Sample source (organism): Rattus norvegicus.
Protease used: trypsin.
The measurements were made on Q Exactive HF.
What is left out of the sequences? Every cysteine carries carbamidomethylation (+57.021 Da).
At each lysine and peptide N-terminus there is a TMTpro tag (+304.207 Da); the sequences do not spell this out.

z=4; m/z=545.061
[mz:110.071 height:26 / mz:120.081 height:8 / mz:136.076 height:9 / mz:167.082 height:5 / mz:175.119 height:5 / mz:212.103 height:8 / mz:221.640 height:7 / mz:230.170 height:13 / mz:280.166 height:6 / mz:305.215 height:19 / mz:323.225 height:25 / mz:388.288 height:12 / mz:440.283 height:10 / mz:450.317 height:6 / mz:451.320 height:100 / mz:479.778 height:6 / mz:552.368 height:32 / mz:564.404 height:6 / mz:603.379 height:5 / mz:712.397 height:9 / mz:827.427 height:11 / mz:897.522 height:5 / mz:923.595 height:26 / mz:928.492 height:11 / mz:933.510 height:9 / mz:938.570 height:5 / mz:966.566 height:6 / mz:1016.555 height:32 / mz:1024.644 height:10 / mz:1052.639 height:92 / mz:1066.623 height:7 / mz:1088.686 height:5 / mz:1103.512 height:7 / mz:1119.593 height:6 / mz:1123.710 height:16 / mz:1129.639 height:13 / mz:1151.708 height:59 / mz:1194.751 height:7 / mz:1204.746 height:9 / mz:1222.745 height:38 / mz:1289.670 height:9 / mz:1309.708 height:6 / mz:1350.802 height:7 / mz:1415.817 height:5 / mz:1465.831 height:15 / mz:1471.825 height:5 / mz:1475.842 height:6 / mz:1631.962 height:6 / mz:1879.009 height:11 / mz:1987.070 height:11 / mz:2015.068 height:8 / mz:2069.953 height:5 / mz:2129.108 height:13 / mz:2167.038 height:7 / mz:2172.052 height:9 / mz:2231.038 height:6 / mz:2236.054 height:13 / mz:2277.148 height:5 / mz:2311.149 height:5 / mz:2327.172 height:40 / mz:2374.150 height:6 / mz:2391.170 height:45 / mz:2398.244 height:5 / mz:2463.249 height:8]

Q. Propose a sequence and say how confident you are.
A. WKEVAQDCTK 0.99

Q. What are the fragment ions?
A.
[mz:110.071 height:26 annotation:none / mz:120.081 height:8 annotation:none / mz:136.076 height:9 annotation:none / mz:167.082 height:5 annotation:none / mz:175.119 height:5 annotation:none / mz:212.103 height:8 annotation:none / mz:221.640 height:7 annotation:none / mz:230.170 height:13 annotation:none / mz:280.166 height:6 annotation:none / mz:305.215 height:19 annotation:whole tag / mz:323.225 height:25 annotation:none / mz:388.288 height:12 annotation:none / mz:440.283 height:10 annotation:none / mz:450.317 height:6 annotation:none / mz:451.320 height:100 annotation:y1 / mz:479.778 height:6 annotation:none / mz:552.368 height:32 annotation:y2 / mz:564.404 height:6 annotation:none / mz:603.379 height:5 annotation:none / mz:712.397 height:9 annotation:y3 / mz:827.427 height:11 annotation:y4 / mz:897.522 height:5 annotation:none / mz:923.595 height:26 annotation:b2 / mz:928.492 height:11 annotation:none / mz:933.510 height:9 annotation:none / mz:938.570 height:5 annotation:none / mz:966.566 height:6 annotation:none / mz:1016.555 height:32 annotation:none / mz:1024.644 height:10 annotation:a3 / mz:1052.639 height:92 annotation:b3 / mz:1066.623 height:7 annotation:none / mz:1088.686 height:5 annotation:none / mz:1103.512 height:7 annotation:none / mz:1119.593 height:6 annotation:none / mz:1123.710 height:16 annotation:a4 / mz:1129.639 height:13 annotation:none / mz:1151.708 height:59 annotation:b4 / mz:1194.751 height:7 annotation:a5 / mz:1204.746 height:9 annotation:none / mz:1222.745 height:38 annotation:b5 / mz:1289.670 height:9 annotation:none / mz:1309.708 height:6 annotation:none / mz:1350.802 height:7 annotation:b6 / mz:1415.817 height:5 annotation:none / mz:1465.831 height:15 annotation:b7 / mz:1471.825 height:5 annotation:none / mz:1475.842 height:6 annotation:none / mz:1631.962 height:6 annotation:none / mz:1879.009 height:11 annotation:none / mz:1987.070 height:11 annotation:none / mz:2015.068 height:8 annotation:none / mz:2069.953 height:5 annotation:none / mz:2129.108 height:13 annotation:none / mz:2167.038 height:7 annotation:none / mz:2172.052 height:9 annotation:none / mz:2231.038 height:6 annotation:none / mz:2236.054 height:13 annotation:none / mz:2277.148 height:5 annotation:none / mz:2311.149 height:5 annotation:none / mz:2327.172 height:40 annotation:none / mz:2374.150 height:6 annotation:none / mz:2391.170 height:45 annotation:none / mz:2398.244 height:5 annotation:none / mz:2463.249 height:8 annotation:none]

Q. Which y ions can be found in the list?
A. y1, y2, y3 and y4.

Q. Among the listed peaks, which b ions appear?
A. b2, b3, b4, b5, b6 and b7.

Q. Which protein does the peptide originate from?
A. Mitochondrial import receptor subunit TOM70 (Tomm70, Q75Q39), residues 171 to 180 (not unique: other genes encoding it, 1).